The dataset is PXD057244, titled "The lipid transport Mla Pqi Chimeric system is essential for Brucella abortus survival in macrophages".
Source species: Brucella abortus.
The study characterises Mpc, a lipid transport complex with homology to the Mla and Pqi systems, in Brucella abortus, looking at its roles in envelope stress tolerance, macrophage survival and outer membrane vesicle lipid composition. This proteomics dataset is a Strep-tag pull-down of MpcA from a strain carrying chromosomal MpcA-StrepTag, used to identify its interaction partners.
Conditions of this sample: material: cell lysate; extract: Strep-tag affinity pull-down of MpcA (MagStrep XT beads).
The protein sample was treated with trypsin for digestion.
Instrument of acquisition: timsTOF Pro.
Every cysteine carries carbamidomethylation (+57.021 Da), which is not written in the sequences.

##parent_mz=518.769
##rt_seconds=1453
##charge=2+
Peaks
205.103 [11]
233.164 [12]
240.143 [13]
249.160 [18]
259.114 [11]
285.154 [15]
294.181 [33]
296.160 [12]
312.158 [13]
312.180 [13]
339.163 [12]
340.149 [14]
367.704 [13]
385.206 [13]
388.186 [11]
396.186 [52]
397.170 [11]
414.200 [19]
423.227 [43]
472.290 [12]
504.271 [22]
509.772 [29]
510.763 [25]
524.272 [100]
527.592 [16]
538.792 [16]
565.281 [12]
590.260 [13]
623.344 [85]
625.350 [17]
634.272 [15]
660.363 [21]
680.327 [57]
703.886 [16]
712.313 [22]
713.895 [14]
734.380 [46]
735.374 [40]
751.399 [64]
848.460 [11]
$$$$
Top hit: EGVQVTEFK 0.99
Modified residues: none | Elemental formula: C46H73N11O16 | Calculated mass: 1035.5237 Da | Share of listed intensity explained: 50% | Backbone bonds with an ion: 5 of 8 | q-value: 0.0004 | Taxon: Brucella abortus | Precursor neutral mass: 1035.523 Da
Peak labels: 294.181 y2; 423.227 y3; 524.272 y4; 623.344 y5; 751.399 y6; 414.200 b4; 734.380 y6-NH3; 396.186 b4-H2O; 397.170 b4-NH3; 509.772 precursor-H2O^2+; 285.154 int GVQ